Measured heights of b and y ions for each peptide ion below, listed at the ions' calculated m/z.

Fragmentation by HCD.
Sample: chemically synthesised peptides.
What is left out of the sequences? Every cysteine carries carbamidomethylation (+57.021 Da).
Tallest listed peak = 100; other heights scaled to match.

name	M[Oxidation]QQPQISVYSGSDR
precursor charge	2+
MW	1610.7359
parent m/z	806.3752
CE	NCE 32
         质荷比         相对强度           归属
     175.119            8          y1+
     276.101           42          b2+
     404.160           44          b3+
     434.199            5          y4+
     521.231           10          y5+
     604.799            5        y11++
     629.271            2          b5+
     684.295           16          y6+
     742.355            2          b6+
     783.363            8          y7+
     870.395           33          y8+
     983.479           12          y9+
    1111.538            5         y10+
    1208.591          100         y11+
    1336.649            8         y12+

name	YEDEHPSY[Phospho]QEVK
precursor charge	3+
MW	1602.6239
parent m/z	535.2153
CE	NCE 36
         质荷比         相对强度           归属
     147.113           31          y1+
     246.181           22          y2+
     293.113            9          b2+
     375.224            4          y3+
     408.140            1          b3+
     465.702           16         y7++
     503.282            3          y4+
     534.232           15         y8++
     598.753            4         y9++
     656.266            9        y10++
     674.242            3          b5+
     720.788            8        y11++
     746.312            7          y5+
     833.344           17          y6+
     930.397          100          y7+

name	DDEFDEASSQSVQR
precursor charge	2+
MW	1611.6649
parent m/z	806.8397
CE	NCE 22
         质荷比         相对强度           归属
     175.119           14          y1+
     231.061           15          b2+
     303.178           28          y2+
     360.104           55          b3+
     402.246           11          y3+
     489.278           42          y4+
     507.172           22          b4+
     617.337           20          y5+
     622.199           18          b5+
     627.291           15        y11++
     691.813            8        y12++
     704.369           49          y6+
     751.242           25          b6+
     791.401          100          y7+
     822.279           33          b7+
     862.438           70          y8+
     909.311           17          b8+
     991.480           34          y9+
     996.343            3          b9+
    1106.507           53         y10+
    1124.401            6         b10+
    1211.433            4         b11+
    1253.576           21         y11+
    1310.502            2         b12+
    1382.618            1         y12+
    1438.560            4         b13+

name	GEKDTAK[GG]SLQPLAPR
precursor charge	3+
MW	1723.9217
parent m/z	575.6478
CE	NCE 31
         质荷比         相对强度           归属
     175.119            1          y1+
     187.071            3          b2+
     272.172            7          y2+
     277.176           18         y5++
     315.166            1          b3+
     343.209            7          y3+
     422.712            2         b7++
     430.193            4          b4+
     456.293            7          y4+
     466.228            3         b8++
     522.770            5         b9++
     531.241            3          b5+
     553.346          100          y5+
     562.333            1         y9++
     586.799            4        b10++
     602.278            7          b6+
     681.404           17          y6+
     769.936            2        y13++
     794.488            4          y7+
     844.416            5          b7+
     881.520            5          y8+
     931.448            4          b8+
    1044.532            3          b9+
    1172.591            2         b10+

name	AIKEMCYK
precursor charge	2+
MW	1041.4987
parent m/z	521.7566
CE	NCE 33
         质荷比         相对强度           归属
     147.113           21          y1+
     185.128           17          b2+
     310.176           15          y2+
     313.223            2          b3+
     429.696           95         y6++
     442.266            7          b4+
     470.207           21          y3+
     486.238           19         y7++
     573.307            2          b5+
     601.247           35          y4+
     730.290           82          y5+
     733.337            3          b6+
     858.385          100          y6+
     896.400            2          b7+
     971.469            2          y7+

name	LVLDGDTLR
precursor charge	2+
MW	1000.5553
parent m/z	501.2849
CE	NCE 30
         质荷比         相对强度           归属
     175.119            3          y1+
     213.160           37          b2+
     326.244            2          b3+
     389.251            7          y3+
     395.209            2         y7++
     504.278            1          y4+
     561.299           25          y5+
     676.326           34          y6+
     789.410          100          y7+
     888.479            8          y8+

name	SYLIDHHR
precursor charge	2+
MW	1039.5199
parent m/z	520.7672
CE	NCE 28
         质荷比         相对强度           归属
     175.119           24          y1+
     251.103           88          b2+
     282.635            2         y4++
     312.178           24          y2+
     339.178           21         y5++
     364.187           55          b3+
     365.182            4         b6++
     395.720          100         y6++
     449.237           45          y3+
     477.251           22         y7++
     564.264           76          y4+
     592.298            4          b5+
     677.348           88          y5+
     729.357            7          b6+
     790.432           81          y6+
     866.416           11          b7+

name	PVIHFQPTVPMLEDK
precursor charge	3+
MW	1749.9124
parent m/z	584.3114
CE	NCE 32
         质荷比         相对强度           归属
     147.113           12          y1+
     197.128            9          b2+
     262.140           11          y2+
     361.703           23         b6++
     366.683           37         y6++
     391.182            9          y3+
     410.229            3         b7++
     447.271           11          b4+
     460.753            5         b8++
     504.266           18          y4+
     594.340           15          b5+
     635.307           12          y5+
     722.398           41          b6+
     732.360          100          y6+
     831.428           12          y7+
     920.499            5          b8+
     932.476            3          y8+
    1029.529           16          y9+

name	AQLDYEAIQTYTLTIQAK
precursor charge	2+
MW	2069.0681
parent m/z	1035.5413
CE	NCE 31
         质荷比         相对强度           归属
     147.113            4          y1+
     200.103          100          b2+
     218.150           16          y2+
     313.187           19          b3+
     346.208           34          y3+
     428.214           22          b4+
     459.293           32          y4+
     560.340           52          y5+
     591.277           10          b5+
     673.424           22          y6+
     720.320           16          b6+
     774.472           34          y7+
     791.357           26          b7+
     904.441            9          b8+
     937.535           34          y8+
    1032.500            3          b9+
    1038.583           55          y9+
    1166.642           80         y10+
    1279.726           53         y11+
    1350.763           53         y12+
    1479.805           35         y13+
    1642.869           18         y14+
    1757.896           15         y15+
    1870.980            7         y16+

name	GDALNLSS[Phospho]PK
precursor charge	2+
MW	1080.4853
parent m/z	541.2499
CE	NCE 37
         质荷比         相对强度           归属
     147.113           21          y1+
     173.056           54          b2+
     244.093          100          b3+
     244.166           98          y2+
     357.177            6          b4+
     411.164           18          y3+
     498.196           26          y4+
     611.280           32          y5+
     725.323           72          y6+
     838.407           21          y7+
     909.444            6          y8+

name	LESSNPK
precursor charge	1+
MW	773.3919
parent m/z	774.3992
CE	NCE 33
         质荷比         相对强度           归属
     147.113           10          y1+
     243.134           26          b2+
     244.166          100          y2+
     330.166           14          b3+
     358.208           20          y3+
     445.241           14          y4+
     531.241           13          b5+
     532.273           28          y5+
     661.315            6          y6+

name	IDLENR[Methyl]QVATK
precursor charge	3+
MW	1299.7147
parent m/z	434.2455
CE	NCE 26
         质荷比         相对强度           归属
     147.113            3          y1+
     229.118            8          b2+
     248.160            4          y2+
     319.198            3          y3+
     415.746            6         y7++
     480.267            9         y8++
     536.809           48         y9++
     594.323          100        y10++

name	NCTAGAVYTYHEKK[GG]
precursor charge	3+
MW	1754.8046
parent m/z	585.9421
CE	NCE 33
         质荷比         相对强度           归属
     261.156            3          y1+
     275.081           49          b2+
     328.180            6         y4++
     376.129            5          b3+
     389.251           25          y2+
     409.711            7         y5++
     460.235           11         y6++
     518.293           23          y3+
     541.767           46         y7++
     591.301           35         y8++
     626.820           22         y9++
     655.330          100        y10++
     690.849           46        y11++
     741.373           27        y12++
     818.416           38          y5+
     919.463           58          y6+
    1082.526           91          y7+
    1181.595           19          y8+
    1252.632            3          y9+
    1309.654           10         y10+

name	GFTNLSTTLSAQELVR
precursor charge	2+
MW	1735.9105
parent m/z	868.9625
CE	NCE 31
         质荷比         相对强度           归属
     175.119           12          y1+
     205.097           12          b2+
     274.187            4          y2+
     306.145            6          b3+
     387.271            8          y3+
     420.188            4          b4+
     516.314            4          y4+
     533.272           12          b5+
     620.304            3          b6+
     644.373            8          y5+
     715.410           18          y6+
     802.442           50          y7+
     915.526           32          y8+
    1016.573           40          y9+
    1117.621           50         y10+
    1204.653          100         y11+
    1317.737           18         y12+
    1431.780            7         y13+
    1532.828            2         y14+